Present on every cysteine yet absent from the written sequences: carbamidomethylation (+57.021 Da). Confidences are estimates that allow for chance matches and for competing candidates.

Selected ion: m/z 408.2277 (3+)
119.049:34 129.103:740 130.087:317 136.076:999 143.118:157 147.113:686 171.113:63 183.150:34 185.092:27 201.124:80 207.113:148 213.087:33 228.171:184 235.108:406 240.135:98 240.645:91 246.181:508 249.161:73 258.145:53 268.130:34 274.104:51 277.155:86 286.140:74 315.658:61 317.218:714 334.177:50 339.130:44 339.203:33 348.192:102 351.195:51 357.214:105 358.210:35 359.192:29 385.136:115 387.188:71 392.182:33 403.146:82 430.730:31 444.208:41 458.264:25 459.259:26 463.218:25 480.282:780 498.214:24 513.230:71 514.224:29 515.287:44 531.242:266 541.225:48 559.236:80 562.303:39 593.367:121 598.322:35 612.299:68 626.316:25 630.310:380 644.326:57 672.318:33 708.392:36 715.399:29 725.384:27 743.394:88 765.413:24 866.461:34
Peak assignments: 136.08 = imm(Y); 480.28 = y(4); 129.10 = y(1)-H2O; 317.22 = y(3); 147.11 = y(1); 246.18 = y(2); 235.11 = int(YA); 630.31 = b(6); 130.09 = y(1)-NH3; 228.17 = b(2); 143.12 = int(AV-CO); 207.11 = int(YA-CO); 593.37 = y(5); 357.21 = b(3); 348.19 = int(LYA); 240.65 = y(4)++; 743.39 = b(7); 277.16 = int(LY); 403.15 = int(ETGD); 286.14 = int(GDL); 249.16 = int(LY-CO); 387.19 = int(TGDL); 612.30 = b(6)-H2O; 171.11 = int(AV); 315.66 = b(6)++; 258.15 = b(5)++; 274.10 = int(TGD); 334.18 = int(YAV); 515.29 = b(5); 562.30 = y(10)++; 708.39 = y(6); 866.46 = y(8); 339.20 = b(3)-H2O; 392.18 = int(DLY); 715.40 = a(7); 359.19 = int(KET); 725.38 = b(7)-H2O; 458.26 = b(4); 463.22 = int(DLYA); 765.41 = y(7)
Candidate: VKETGDLYAVK (near certain)
Mods: none
Molecular formula: C55H91N13O18
Calculated monoisotopic mass: 1221.6605 Da
Error: +0.6 ppm
Backbone bonds with an ion: 10 of 10
Order taken from the database: none

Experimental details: The sample: run type: standard. Method used for fragmentation: HCD. Material: synthetic peptides.